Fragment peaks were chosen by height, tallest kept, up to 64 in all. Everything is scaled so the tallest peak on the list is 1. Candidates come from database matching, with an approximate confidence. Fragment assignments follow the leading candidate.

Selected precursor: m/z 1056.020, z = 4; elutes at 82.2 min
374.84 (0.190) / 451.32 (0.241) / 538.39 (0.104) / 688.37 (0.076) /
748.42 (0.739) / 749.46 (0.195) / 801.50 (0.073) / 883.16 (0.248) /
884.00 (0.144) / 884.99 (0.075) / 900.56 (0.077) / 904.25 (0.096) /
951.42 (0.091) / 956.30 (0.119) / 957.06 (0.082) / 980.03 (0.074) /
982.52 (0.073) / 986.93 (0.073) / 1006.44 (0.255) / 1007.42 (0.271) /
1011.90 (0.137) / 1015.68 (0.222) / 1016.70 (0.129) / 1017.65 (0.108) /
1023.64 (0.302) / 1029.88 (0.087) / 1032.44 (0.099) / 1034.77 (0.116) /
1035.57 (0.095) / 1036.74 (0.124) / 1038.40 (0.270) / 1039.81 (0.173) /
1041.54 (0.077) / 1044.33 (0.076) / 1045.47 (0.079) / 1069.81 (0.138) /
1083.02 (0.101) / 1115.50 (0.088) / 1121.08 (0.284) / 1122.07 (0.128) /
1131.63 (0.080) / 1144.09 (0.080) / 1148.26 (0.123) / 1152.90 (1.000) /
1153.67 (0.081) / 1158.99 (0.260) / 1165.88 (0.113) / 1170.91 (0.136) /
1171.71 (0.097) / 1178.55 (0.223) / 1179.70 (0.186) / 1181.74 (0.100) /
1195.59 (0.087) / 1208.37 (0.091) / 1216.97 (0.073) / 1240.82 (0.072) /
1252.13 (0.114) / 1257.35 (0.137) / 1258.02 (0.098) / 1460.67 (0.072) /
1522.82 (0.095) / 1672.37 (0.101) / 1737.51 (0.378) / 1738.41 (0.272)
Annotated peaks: 451.32 is y1; 538.39 is y2; 748.42 is y4; 374.84 is y4 2+; 1069.81 is y22 3+; 688.37 is b5; 801.50 is b6; 900.56 is b7; 1015.68 is b8; 1178.55 is b9; 1737.51 is b26 2+; 749.46 is y4 isotope; 1016.70 is b8 isotope; 1179.70 is b9 isotope
Candidate: (tmtpro)-GGLVGLVDYPDDDEDDDEDEDK(tmtpro)EDTLPLSK(tmtpro)
How sure: fairly high
Mods: a TMTpro tag on the N-terminus, a TMTpro tag on K22 and a TMTpro tag on K30
Formula: C162[13C]21H285N35[15N]6O71
Calculated monoisotopic mass: 4220.0478 Da
Bond coverage: 8 of 29
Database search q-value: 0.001
Neutral mass: 4220.051 Da
Order not fixed by the main ion series: G1-G5, P10-L26, P27-L28

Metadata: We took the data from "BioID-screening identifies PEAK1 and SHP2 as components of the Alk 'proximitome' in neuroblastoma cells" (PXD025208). Sample species: Homo sapiens. Recorded for this sample: strain: neuroblastoma cell line expressing inducible ALK-BirA*; material: cells; extract: streptavidin pull-down of biotinylated proteins. Digestion enzyme: trypsin. The mass spectrometer used was Orbitrap Fusion Lumos, with CID as the fragmentation method. Fragment masses are of low resolution, good to about 0.5 m/z.